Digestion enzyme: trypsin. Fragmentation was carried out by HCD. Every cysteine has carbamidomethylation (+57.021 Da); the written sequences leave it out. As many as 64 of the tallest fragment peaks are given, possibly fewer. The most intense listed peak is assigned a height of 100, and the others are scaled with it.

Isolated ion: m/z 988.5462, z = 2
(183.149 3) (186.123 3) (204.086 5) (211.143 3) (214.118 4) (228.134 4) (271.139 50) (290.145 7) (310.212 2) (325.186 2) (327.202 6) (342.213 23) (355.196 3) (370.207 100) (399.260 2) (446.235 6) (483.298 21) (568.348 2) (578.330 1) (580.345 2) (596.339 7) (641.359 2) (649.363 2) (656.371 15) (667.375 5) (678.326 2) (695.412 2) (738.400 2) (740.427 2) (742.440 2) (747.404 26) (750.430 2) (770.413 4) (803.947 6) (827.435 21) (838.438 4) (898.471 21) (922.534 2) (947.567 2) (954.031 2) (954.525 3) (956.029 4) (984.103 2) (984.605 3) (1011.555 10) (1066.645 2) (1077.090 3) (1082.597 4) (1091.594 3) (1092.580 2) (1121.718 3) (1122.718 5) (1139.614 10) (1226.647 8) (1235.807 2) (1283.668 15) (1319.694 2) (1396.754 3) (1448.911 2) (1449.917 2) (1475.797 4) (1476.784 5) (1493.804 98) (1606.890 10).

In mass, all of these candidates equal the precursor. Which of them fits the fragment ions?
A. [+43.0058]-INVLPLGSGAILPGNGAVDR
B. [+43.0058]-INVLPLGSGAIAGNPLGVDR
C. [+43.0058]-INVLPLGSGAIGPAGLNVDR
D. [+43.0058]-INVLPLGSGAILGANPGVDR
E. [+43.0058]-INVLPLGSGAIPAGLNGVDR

Select B ([+43.0058]-INVLPLGSGAIAGNPLGVDR). Matched b and y ions per candidate: 16 for A, 19 for B, 16 for C, 17 for D and 17 for E.

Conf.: firm, 99%
Labelled peaks:
183.149: internal-LP-CO
186.123: internal-NV-CO
211.143: internal-LP
214.118: internal-NV
271.139: b(2)
290.145: y(2)
310.212: internal-VLP
325.186: internal-NPL
327.202: internal-NVL
342.213: a(3)
355.196: internal-PLGS
370.207: b(3)
446.235: y(4)
580.345: b(5)
656.371: y(6)
738.400: y(16)-H2O(2+)
747.404: y(16)(2+)
770.413: y(7)
803.947: y(17)(2+)
827.435: y(8)
898.471: y(9)
1011.555: y(10)
1082.597: y(11)
1139.614: y(12)
1226.647: y(13)
1283.668: y(14)
1396.754: y(15)
1475.797: y(16)-H2O
1476.784: y(16)-NH3
1493.804: y(16)
1606.890: y(17)